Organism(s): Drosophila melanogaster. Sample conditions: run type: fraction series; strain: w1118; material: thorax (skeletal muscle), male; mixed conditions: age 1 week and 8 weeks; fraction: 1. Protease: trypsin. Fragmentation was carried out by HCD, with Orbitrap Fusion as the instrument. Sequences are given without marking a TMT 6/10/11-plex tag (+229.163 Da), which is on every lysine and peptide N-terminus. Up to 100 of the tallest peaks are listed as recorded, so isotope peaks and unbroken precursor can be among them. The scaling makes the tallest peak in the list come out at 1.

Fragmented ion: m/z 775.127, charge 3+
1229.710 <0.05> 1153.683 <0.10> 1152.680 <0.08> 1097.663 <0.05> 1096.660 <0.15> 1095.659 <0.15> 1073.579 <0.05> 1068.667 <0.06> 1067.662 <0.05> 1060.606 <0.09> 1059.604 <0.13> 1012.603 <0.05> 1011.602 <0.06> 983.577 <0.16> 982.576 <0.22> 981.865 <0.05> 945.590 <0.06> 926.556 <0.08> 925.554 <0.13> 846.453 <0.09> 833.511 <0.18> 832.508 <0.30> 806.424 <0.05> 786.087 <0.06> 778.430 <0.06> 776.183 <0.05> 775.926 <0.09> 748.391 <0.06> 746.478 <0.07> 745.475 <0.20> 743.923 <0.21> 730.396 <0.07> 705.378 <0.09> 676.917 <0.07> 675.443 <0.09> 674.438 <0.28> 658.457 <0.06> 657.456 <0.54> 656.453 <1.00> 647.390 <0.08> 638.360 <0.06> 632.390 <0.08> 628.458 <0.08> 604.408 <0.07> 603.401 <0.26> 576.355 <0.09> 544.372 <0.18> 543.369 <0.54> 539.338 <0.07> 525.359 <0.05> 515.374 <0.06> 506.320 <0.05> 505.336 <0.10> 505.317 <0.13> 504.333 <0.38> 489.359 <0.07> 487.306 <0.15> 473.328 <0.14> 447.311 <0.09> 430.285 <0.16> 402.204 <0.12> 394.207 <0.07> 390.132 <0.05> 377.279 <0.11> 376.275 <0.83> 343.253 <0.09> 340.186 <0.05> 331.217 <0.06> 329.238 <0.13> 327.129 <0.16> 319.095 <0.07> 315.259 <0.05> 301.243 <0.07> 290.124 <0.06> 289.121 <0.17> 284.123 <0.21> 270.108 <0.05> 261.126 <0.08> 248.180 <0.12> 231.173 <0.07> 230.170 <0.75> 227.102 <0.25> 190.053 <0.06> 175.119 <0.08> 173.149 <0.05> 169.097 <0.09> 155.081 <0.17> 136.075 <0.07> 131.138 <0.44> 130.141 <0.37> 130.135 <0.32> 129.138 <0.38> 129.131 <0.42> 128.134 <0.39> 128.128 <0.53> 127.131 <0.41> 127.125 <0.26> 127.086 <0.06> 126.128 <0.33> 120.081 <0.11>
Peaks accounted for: 126.13 reporter; 127.09 PG-CO internal; 127.13 reporter; 127.13 reporter; 128.13 reporter; 128.13 reporter; 129.13 reporter; 129.14 reporter; 130.14 reporter; 130.14 reporter; 131.14 reporter; 155.08 PG internal; 227.10 PE internal; 230.17 whole tag; 231.17 whole tag iso1; 270.11 PGD internal; 284.12 GPE internal; 301.24 a1; 327.13 PGDG internal; 329.24 b1; 340.19 PEI internal; 376.28 y1; 377.28 y1 iso1; 430.29 b2; 487.31 y2-NH3; 504.33 y2; 505.34 y2 iso1; 515.37 a3; 525.36 b3-H2O; 543.37 b3; 544.37 b3 iso1; 603.40 y3; 604.41 y3 iso1; 628.46 a4; 656.45 b4; 657.46 b4 iso1; 658.46 b4 iso2; 674.44 y4; 675.44 y4 iso1; 745.48 y5; 746.48 y5 iso1; 832.51 y6; 833.51 y6 iso1; 925.55 b7; 926.56 b7 iso1; 945.59 y7; 982.58 b8; 983.58 b8 iso1; 1067.66 a9; 1068.67 a9 iso1; 1095.66 b9; 1096.66 b9 iso1; 1097.66 b9 iso2; 1152.68 b10; 1153.68 y9-H2O
Candidate: VTLIPGDGIGPEISAAVQK (firm)
Modified residues: only the fixed ones
From protein: Probable isocitrate dehydrogenase [NAD] subunit alpha, mitochondrial (Idh3a, Q9VWH4)
Observed mass: 2322.359 Da
Order not fixed by the main ion series: P5-D7, P11-E12